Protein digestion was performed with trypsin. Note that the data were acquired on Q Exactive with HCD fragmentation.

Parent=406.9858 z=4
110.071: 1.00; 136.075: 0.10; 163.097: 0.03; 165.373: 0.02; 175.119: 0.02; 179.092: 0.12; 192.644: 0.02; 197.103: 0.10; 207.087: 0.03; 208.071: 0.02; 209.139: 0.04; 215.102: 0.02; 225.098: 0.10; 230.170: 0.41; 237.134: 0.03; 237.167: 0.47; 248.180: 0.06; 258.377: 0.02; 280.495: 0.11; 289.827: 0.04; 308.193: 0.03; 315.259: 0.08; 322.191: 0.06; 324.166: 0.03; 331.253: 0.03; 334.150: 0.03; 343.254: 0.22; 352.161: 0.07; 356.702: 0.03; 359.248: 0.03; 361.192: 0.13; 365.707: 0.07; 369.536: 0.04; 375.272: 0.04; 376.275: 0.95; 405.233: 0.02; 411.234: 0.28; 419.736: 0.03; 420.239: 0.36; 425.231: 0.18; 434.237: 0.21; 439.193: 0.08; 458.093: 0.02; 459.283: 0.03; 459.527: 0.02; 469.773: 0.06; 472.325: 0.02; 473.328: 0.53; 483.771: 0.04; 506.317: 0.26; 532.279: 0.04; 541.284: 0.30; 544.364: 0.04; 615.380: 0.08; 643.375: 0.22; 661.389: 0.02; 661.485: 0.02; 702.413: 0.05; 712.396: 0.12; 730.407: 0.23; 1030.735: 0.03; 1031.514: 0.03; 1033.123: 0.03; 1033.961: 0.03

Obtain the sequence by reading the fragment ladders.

The 4+ precursor at m/z 406.9858 corresponds to a neutral mass of 1623.914 Da.

y series, C-terminal end first, starting from the mass of water plus a proton (19.018):
y1 376.275: +357.257 = K(+229.16)
y2 473.328: +97.053 = P
y3 544.364: +71.036 = A
End of the y ladder to MH+: 1080.56 = a gap (residues unknown)

b ions read from the N-terminal end; the starting point is a proton (1.007):
b1 343.254: +342.247 = L/I with the terminal +229.16
b2 506.317: +163.063 = Y
b3 643.375: +137.058 = H
b4 730.407: +87.032 = S

Joining the ladders at b 730.407 and y 544.364: 351.16 = a gap (residues unknown)

These singly charged ions give only part of the sequence: [TMT6plex]-LYHS<gap 351.16>APK[TMT6plex]. Leu and Ile weigh the same, so both are written L.

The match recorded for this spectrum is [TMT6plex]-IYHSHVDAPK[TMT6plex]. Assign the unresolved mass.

Gap 351.16 -> HVD (351.154)
Whole peptide: calculated 1623.914 Da, measured 1623.914.

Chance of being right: 99%
Peak assignments: H immonium 110.071 | y1 376.275 | y2 473.328 | y2^2+ 237.167 | tag ion 230.170 | b7^2+ 541.284 | b2 506.317 | b4 730.407 | b3 643.375 | b1 343.254 | b5^2+ 434.237 | b5-H2O^2+ 425.231 | b7^3+ 361.192 | b4-H2O 712.396 | internal-HS-CO 197.103 | internal-HS 225.098 | Y immonium 136.075 | a3 615.380 | internal-SHVD 439.193 | a1 315.259 | b4^2+ 365.707 | internal-HVD 352.161 | b3^2+ 322.191 | a4 702.413 | b7-H2O^2+ 532.279 | b5^3+ 289.827 | b6^2+ 483.771 | internal-HV-CO 209.139 | y3 544.364 | b4-H2O^2+ 356.702 | y1-NH3 359.248 | internal-HV 237.134 | internal-HS-H2O 207.087 | internal-SHV 324.166 | internal-VD 215.102